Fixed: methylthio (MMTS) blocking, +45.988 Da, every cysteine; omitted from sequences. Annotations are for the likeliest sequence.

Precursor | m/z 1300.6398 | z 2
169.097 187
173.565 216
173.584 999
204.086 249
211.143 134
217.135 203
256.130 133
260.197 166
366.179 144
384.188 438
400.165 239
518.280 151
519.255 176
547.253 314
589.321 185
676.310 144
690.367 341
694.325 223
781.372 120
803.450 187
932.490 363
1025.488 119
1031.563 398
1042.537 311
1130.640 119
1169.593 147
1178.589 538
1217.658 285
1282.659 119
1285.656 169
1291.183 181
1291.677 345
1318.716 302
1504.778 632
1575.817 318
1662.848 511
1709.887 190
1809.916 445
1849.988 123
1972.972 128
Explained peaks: 260.197 is y2, 518.280 is y4, 589.321 is y5, 690.367 is y6, 803.450 is y7, 932.490 is y8, 1031.563 is y9, 1130.640 is y10, 1217.658 is y11, 1318.716 is y12, 1504.778 is y14, 1575.817 is y15, 1662.848 is y16, 1809.916 is y17, 1972.972 is y18, 1178.589 is y22²⁺, 1025.488 is b9, 1169.593 is y22-H2O²⁺, 217.135 is a2, 169.097 is int. PA, 211.143 is int. IP, 256.130 is int. PAS, 384.188 is int. PASQ, 547.253 is int. PASQY, 694.325 is int. PASQYF
Top candidate: MIPASQYFSAGETSVVELTAEELK (99%)
PTMs: none; Calculated monoisotopic mass: 2599.2727 Da; Intensity explained: 65%; Backbone bonds with an ion: 16 of 23; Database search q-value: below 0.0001; Source protein: Mitochondrial 10-formyltetrahydrofolate dehydrogenase (Aldh1l2, Q8K009); Location: 320-343; Organism: Mus musculus; Measured neutral mass: 2599.265 Da; Stretches of unproven order: M1-I2, P3-Q6, G11-E12, L23-K24

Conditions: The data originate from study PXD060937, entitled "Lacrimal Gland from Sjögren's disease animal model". Organism of origin: Mus musculus. The study compares the lacrimal gland proteome of a mouse model of Sjögren's disease and aqueous-deficient dry eye with wild-type control mice. Lacrimal glands from 38-week-old male NOD-derived NOR/LtJ mice and age- and sex-matched BALB/c controls were analysed by label-free quantitative proteomics. Protease for the digest: trypsin. Measured on Orbitrap Fusion ETD (HCD).